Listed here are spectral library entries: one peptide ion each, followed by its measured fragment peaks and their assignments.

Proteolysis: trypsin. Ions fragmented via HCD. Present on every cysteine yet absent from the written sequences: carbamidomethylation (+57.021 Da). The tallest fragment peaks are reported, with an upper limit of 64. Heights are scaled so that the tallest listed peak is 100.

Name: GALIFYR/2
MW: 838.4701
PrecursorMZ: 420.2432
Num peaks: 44
66.482 1
70.066 10
72.082 4
74.061 1
84.045 2
84.081 2
86.097 100 imm. L/I
101.072 14 a2
102.056 2
110.072 4
112.087 1 imm. R-NH3
120.081 4 imm. F
129.066 7 b2
129.103 2
130.087 2
136.076 9 imm. Y
147.113 3
157.134 4 internal-AL-CO
158.093 3 y1-NH3
173.129 4
175.119 13 y1
183.150 3
185.129 1 internal-AL
185.165 1
197.129 4
199.181 13 internal-LI-CO
206.092 1
211.144 2
223.108 2
227.175 2 internal-LI
233.165 2 internal-IF-CO
242.150 10 b3
260.197 2
261.160 2 internal-IF
283.144 4 internal-FY-CO
310.215 1
311.139 1 internal-FY
321.156 6 y2-NH3
338.183 5 y2
468.224 3 y3-NH3
482.308 2
485.251 31 y3
598.335 21 y4
711.419 7 y5
Estimated confidence: 0.99

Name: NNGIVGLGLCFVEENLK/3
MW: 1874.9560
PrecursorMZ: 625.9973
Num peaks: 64
129.102 10 y1-H2O
130.087 6 y1-NH3
133.043 17 imm. C(cam)
136.076 31
142.123 8
143.118 10
147.113 8 y1
165.054 7
167.056 8
171.113 9
175.119 12
182.081 31
187.144 100
189.087 11
193.098 10
201.124 10
211.108 9
212.067 7 b2-NH3
215.140 17
217.082 17
225.042 9
228.135 17 internal-GLG
229.094 18 b2
229.118 13
239.095 27
240.135 6
260.198 8 y2
280.113 10
286.113 19 b3
300.156 6
326.136 10
327.132 7
346.125 12
354.177 11
355.125 8 internal-EEN-H2O
373.138 10 internal-EEN
374.240 8 y3
399.197 7 b4
467.261 8
503.282 12 y4
554.310 6
587.288 9
614.313 9 y5-H2O
632.329 22 y5
653.342 13
672.430 6
697.402 15 a8
708.366 12 b8-NH3
711.361 8
725.399 7 b8
731.393 21 y6
761.381 10
768.439 16
816.400 7
816.897 14
878.462 25 y7
896.536 7
899.612 7
905.503 15
932.498 7
976.539 8
1038.496 14 y8
1090.604 9
1091.580 7
Estimated confidence: 0.99

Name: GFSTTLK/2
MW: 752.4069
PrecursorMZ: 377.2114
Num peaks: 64
56.050 1
60.045 2 imm. S
70.066 18
72.082 13
74.061 5 imm. T
84.045 4
84.081 11 imm. K-NH3
86.097 21 imm. L/I
87.056 1
88.040 1
91.055 1
101.071 2
102.055 3
104.054 2
110.072 10
120.081 100 imm. F
129.103 14 y1-H2O
130.065 1
130.087 9 y1-NH3
136.076 19
141.102 2
143.118 1
147.113 17 y1
159.092 2
169.133 2
170.060 1
171.077 2 internal-ST-H2O
173.128 6
175.119 7
177.102 68 a2
187.144 3
189.087 1 internal-ST
192.102 6
197.129 2
201.124 1
205.097 8 b2
207.112 2
216.098 1
229.100 3
237.122 5
242.186 2 y2-H2O
244.166 2
254.113 4
257.156 2
260.197 11 y2
262.153 3
272.124 11 internal-STT-H2O
284.148 1
290.135 5 internal-STT
320.182 3
341.221 3
361.252 4
385.208 3
391.238 1
462.294 3 y4
488.294 3
496.275 1
502.297 1
513.303 1
531.312 2 y5-H2O
549.324 23 y5
559.310 2
587.351 1
658.387 2
Estimated confidence: 0.95